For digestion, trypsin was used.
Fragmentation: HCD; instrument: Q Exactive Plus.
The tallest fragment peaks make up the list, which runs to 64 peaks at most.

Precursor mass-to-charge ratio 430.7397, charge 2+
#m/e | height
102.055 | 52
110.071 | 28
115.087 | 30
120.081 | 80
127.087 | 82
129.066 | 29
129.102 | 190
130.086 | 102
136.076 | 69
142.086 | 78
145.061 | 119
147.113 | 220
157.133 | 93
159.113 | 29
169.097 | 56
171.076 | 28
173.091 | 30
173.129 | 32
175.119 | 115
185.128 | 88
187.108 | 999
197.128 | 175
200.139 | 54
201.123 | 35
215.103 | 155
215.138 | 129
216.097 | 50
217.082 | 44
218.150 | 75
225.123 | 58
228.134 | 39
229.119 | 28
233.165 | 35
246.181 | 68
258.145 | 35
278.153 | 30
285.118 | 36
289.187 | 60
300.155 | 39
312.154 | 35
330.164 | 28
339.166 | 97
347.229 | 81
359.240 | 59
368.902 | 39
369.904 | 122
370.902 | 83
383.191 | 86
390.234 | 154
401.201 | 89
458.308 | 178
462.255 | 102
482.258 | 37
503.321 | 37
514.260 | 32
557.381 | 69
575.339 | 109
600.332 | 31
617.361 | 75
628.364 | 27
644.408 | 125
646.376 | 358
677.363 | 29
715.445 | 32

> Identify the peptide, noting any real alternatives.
{"DVAIDTVK": "99%"}

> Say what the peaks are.
y1	147.113
y2	246.181
y3	347.229
y4	462.255
y5	575.339
y6	646.376
b2	215.103
y1-18	129.102
y1-17	130.086
y6-18	628.364
a2	187.108
a3	258.145
internal AID	300.155
internal IDT-18	312.154
internal IDT	330.164
internal AIDT	401.201
Likely also present: SGASVVAIR (2+), giving b2 145.061, y1 175.119, b3 216.097, y3 359.240, y4 458.308, y6 644.408, y7 715.445